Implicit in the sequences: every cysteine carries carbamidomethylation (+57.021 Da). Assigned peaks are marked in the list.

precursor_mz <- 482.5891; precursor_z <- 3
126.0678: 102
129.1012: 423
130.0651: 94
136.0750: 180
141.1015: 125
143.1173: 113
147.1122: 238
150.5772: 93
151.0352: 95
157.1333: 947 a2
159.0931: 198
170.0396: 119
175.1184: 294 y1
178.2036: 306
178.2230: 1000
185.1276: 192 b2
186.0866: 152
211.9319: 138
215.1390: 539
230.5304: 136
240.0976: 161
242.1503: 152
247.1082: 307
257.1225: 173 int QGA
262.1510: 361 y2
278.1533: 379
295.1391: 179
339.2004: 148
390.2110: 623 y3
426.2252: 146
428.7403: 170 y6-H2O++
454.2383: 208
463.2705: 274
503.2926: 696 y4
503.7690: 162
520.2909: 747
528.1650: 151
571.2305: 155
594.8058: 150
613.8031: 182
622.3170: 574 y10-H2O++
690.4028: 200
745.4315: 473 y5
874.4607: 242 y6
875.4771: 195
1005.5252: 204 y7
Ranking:
* ALQGAMEK[GG]LQSR (99%)
PTMs: a diglycine remnant of ubiquitin on K8
Elemental formula: C59H104N20O20S
Calculated monoisotopic mass: 1444.7456 Da
Explained intensity: 38%
Bond coverage: 8 of 11
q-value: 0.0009
Organism: Homo sapiens
Measured neutral mass: 1444.745 Da
Order taken from the database: A1-L2, Q3-A5

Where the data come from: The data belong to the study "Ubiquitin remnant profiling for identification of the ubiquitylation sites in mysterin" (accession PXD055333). The sample was taken from Homo sapiens. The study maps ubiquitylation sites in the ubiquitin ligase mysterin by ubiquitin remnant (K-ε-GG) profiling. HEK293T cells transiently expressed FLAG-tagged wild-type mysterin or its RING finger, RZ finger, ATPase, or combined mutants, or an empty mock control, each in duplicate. Experimental condition: strain: HEK293T; material: cells; genotype: mysterin wild type overexpression; extract: K-ε-GG ubiquitin remnant peptide enrichment. Enzymatic digestion was performed using trypsin. Tandem mass spectra were obtained on Orbitrap Fusion Lumos by means of HCD fragmentation.